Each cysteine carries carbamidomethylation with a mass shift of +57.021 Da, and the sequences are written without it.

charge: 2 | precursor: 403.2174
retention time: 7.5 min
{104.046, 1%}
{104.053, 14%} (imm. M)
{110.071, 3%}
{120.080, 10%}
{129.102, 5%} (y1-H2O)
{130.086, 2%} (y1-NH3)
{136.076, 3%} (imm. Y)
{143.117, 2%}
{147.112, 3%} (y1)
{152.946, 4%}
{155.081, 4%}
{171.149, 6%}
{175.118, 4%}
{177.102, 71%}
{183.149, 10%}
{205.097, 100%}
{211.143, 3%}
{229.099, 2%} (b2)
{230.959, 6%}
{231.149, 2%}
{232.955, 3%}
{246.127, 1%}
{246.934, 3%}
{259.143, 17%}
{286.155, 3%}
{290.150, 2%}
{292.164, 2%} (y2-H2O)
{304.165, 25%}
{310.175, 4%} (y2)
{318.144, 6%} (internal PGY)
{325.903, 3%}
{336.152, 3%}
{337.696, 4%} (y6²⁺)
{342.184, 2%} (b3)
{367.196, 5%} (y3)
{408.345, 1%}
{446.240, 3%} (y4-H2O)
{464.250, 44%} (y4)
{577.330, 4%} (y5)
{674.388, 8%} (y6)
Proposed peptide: MPLPGYK
ID confidence: almost certain, 99%
Modifications: none
Theoretical neutral mass: 804.4204 Da
Precursor error: -0.2 ppm
Matched intensity: 28%
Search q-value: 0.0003
Order not fixed by the main ion series: none

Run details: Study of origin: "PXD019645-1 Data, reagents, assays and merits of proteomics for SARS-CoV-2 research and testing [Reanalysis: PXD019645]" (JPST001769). The digest was prepared with trypsin. Measurements were performed with Orbitrap Fusion Lumos as the instrument.